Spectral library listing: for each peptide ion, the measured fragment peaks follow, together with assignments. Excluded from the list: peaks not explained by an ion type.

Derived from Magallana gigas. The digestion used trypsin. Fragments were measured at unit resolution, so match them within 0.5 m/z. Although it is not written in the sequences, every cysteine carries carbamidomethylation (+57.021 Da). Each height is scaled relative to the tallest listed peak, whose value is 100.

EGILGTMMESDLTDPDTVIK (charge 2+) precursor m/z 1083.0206
mass=413.4, height=4 "b4"
mass=460.3, height=16 "y4"
mass=553.3, height=8 "b6-H2O"
mass=672.4, height=100 "y6"
mass=673.4, height=23 "y6 isotope"
mass=684.4, height=17 "b7-H2O"
mass=702.4, height=7 "b7"
mass=787.5, height=49 "y7"
mass=788.6, height=12 "y7 isotope"
mass=805.4, height=4 "a8"
mass=815.5, height=11 "b8-H2O"
mass=816.5, height=5 "b8-H2O isotope"
mass=833.4, height=9 "b8"
mass=888.5, height=43 "y8"
mass=889.5, height=13 "y8 isotope"
mass=924.7, height=10 "y17-H2O 2+"
mass=933.6, height=25 "y17 2+"
mass=944.5, height=32 "b9-H2O"
mass=945.5, height=5 "b9-H2O isotope"
mass=962.5, height=16 "b9"
mass=963.6, height=5 "b9 isotope"
mass=1001.6, height=22 "y9"
mass=1002.5, height=8 "y9 isotope"
mass=1031.6, height=7 "b10-H2O"
mass=1049.5, height=12 "b10"
mass=1050.4, height=5 "b10 isotope"
mass=1116.5, height=33 "y10"
mass=1117.5, height=8 "y10 isotope"
mass=1146.5, height=7 "b11-H2O"
mass=1164.5, height=14 "b11"
mass=1165.6, height=8 "b11 isotope"
mass=1203.7, height=66 "y11"
mass=1204.6, height=19 "y11 isotope"
mass=1259.6, height=19 "b12-H2O"
mass=1260.7, height=5 "b12-H2O isotope"
mass=1277.6, height=18 "b12"
mass=1278.6, height=5 "b12 isotope"
mass=1314.7, height=11 "y12-H2O"
mass=1332.7, height=50 "y12"
mass=1333.7, height=24 "y12 isotope"
mass=1360.6, height=18 "b13-H2O"
mass=1361.6, height=11 "b13-H2O isotope"
mass=1378.7, height=20 "b13"
mass=1379.7, height=10 "b13 isotope"
mass=1463.7, height=50 "y13"
mass=1464.7, height=23 "y13 isotope"
mass=1475.6, height=9 "b14-H2O"
mass=1476.7, height=7 "b14-H2O isotope"
mass=1493.6, height=47 "b14"
mass=1494.7, height=20 "b14 isotope"
mass=1594.8, height=22 "y14"
mass=1595.9, height=13 "y14 isotope"
mass=1695.8, height=8 "y15"
mass=1705.8, height=5 "b16"
mass=1734.8, height=6 "y16-H2O"
mass=1752.9, height=20 "y16"
mass=1753.8, height=13 "y16 isotope"
Probability correct: 99%